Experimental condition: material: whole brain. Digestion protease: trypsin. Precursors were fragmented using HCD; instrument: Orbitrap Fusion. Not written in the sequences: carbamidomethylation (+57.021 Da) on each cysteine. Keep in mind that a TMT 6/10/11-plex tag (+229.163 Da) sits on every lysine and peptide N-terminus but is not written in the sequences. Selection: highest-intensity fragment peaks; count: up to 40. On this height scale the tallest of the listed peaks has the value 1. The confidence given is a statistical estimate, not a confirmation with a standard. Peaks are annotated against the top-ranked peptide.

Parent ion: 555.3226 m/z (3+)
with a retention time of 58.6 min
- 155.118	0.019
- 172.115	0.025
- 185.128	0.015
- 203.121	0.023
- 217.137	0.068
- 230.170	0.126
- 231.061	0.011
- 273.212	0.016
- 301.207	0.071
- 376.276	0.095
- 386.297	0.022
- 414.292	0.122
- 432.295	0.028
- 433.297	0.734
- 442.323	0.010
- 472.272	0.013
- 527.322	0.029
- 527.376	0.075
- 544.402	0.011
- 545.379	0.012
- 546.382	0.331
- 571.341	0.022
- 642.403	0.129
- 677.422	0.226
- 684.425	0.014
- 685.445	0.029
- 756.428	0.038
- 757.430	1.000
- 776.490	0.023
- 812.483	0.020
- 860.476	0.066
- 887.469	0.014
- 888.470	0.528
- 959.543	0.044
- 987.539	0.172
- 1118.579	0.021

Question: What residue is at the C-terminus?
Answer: Lysine, K.

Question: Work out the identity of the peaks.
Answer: 376.276 y1 +K, 433.297 y2 +G, 546.382 y3 +L, 677.422 y4 +M, 776.490 y5 +V, 301.207 b1 +A, 414.292 b2 +I, 527.376 b3 +L, 642.403 b4 +D, 757.430 b5 +D, 888.470 b6 +M, 987.539 b7 +V, 1118.579 b8 +M, 273.212 a1, 386.297 a2, 860.476 a6, 959.543 a7, 231.061 DD internal, 230.170 tag ion

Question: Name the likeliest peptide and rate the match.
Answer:
- AILDDMVMLGK | firm

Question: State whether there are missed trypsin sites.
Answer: It has none.

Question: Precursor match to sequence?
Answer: From the calculated m/z, 555.3224, an error of +0.3 ppm follows.

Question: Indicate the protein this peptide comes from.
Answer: Long-chain-fatty-acid--CoA ligase 6 (Acsl6, P33124), residues 633 to 643.

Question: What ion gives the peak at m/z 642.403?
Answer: For m/z 642.403, the assignment is b4: the first 4 residues (AILD), charge 1+.